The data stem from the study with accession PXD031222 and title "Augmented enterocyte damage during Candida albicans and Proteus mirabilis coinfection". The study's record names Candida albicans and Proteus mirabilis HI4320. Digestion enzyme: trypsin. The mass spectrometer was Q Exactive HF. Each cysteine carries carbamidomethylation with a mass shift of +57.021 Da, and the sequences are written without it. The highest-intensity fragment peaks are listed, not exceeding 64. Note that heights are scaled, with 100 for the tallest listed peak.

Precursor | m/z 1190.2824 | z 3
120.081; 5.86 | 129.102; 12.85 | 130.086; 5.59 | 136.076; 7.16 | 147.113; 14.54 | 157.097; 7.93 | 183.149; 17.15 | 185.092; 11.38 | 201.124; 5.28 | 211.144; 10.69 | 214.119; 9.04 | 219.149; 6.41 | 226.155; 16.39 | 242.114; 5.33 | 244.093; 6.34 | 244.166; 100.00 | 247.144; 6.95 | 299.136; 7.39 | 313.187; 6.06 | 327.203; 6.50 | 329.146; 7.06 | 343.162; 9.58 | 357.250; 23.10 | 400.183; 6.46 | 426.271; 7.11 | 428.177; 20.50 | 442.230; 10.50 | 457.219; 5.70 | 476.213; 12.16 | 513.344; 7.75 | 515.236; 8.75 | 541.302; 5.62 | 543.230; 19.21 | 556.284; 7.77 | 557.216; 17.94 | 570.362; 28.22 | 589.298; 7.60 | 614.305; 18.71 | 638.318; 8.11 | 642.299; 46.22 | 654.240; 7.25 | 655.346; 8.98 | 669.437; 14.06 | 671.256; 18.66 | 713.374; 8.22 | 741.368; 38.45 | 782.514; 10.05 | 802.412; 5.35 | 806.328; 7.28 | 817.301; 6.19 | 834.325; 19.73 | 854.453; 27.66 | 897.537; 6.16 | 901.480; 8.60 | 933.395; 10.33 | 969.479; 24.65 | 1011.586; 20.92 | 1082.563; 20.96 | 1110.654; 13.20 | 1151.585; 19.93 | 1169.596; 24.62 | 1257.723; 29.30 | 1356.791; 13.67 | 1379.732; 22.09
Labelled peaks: 147.113 (y(1) +K), 244.166 (y(2) +P), 357.250 (y(3) +I), 513.344 (y(5) +GV), 570.362 (y(6) +G), 782.514 (y(8) +IV), 897.537 (y(9) +D), 1011.586 (y(10) +N), 1110.654 (y(11) +V), 1257.723 (y(12) +F), 1356.791 (y(13) +V), 543.230 (b(5)), 642.299 (b(6) +V), 741.368 (b(7) +V), 854.453 (b(8) +I), 969.479 (b(9) +D), 1082.563 (b(10) +L), 1169.596 (b(11) +S), 1379.732 (b(13) +PL), 129.102 (y(1)-H2O), 130.086 (y(1)-NH3), 226.155 (y(2)-H2O), 1151.585 (b(11)-H2O), 802.412 (b(16)-NH3^2+), 515.236 (a(5)), 614.305 (a(6)), 713.374 (a(7)), 157.097 (internal VG), 183.149 (internal PL-CO), 185.092 (internal SP), 201.124 (internal LS), 211.144 (internal PL), 214.119 (internal VN), 219.149 (internal VF-CO), 242.114 (internal PSG), 244.093 (internal EN), 247.144 (internal VF), 299.136 (internal PSGG), 313.187 (internal VGGV), 327.203 (internal IVGG), 329.146 (internal VND), 343.162 (internal NDI), 428.177 (internal PSGGE), 442.230 (internal VNDI), 457.219 (internal YGHV), 476.213 (internal FVND), 120.081 (immonium F), 136.076 (immonium Y)
Assignment: GQYGHVVIDLSPLPSGGEENYVFVNDIVGGVIPK
Confidence in the match: 99%
Calculated monoisotopic mass: 3567.8249 Da
Mass error: +0.1 ppm
Protein: Elongation factor G (fusA, B4EYV7)
Order taken from the database: G1-H5, P12-L13, P14-Y21, I27-V28, G30-V31